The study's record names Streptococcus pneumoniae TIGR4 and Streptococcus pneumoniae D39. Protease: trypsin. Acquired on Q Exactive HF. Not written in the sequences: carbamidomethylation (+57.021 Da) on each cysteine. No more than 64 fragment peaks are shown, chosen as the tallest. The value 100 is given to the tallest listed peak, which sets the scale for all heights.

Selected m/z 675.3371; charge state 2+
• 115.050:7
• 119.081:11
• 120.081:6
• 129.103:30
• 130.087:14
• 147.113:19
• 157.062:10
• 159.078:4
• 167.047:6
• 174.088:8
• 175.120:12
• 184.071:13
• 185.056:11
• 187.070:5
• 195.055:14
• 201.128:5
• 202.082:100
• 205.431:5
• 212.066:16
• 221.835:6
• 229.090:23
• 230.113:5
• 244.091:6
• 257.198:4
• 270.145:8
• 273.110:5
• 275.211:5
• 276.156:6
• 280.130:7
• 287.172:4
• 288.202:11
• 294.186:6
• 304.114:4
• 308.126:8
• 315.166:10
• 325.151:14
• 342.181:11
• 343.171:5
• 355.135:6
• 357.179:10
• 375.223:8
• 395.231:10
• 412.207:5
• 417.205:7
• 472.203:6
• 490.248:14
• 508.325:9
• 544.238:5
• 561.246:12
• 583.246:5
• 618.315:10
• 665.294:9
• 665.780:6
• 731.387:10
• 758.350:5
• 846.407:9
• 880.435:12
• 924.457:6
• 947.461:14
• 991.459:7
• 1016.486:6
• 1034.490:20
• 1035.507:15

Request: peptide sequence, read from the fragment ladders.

The precursor m/z of 675.3371 at charge 2+ translates to a neutral mass of 1348.660 Da.

Here is the y series, read from the C-terminus and starting from water plus a proton (19.018):
y1 147.113: +128.095 = K
y2 294.186: +147.073 = F
y3 395.231: +101.045 = T
y(n) 880.435: +485.204 = a gap, not read here
From the last y ion to the intact peptide (MH+): 469.23 = a gap, not read here

Reading the b ions from the N-terminus, with a proton (1.007) as the start:
b2 229.090: +228.083 = perhaps M + P, or N + N (order unknown)
b3 342.181: +113.091 = L/I

The complement of y 880.435 lies 128.06 from b 342.181: Q

Partial sequence: (228.083 Da)LQ(485.204 Da)TFK. Any L could be I.

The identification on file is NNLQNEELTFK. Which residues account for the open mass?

NN weighs 228.086, for the gap of 228.083.
NEEL weighs 485.212, for the gap of 485.204.
Peptide mass: 1348.662 Da (calculated).

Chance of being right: 95%
Assignments:
- imm F, 120.081
- y1-H2O+, 129.103
- y1-NH3+, 130.087
- y1+, 147.113
- b2-NH3+, 212.066
- b2+, 229.090
- y2+, 294.186
- b3-NH3+, 325.151
- b3+, 342.181
- y3+, 395.231
- y10++, 618.315
- y7+, 880.435
- y8-NH3+, 991.459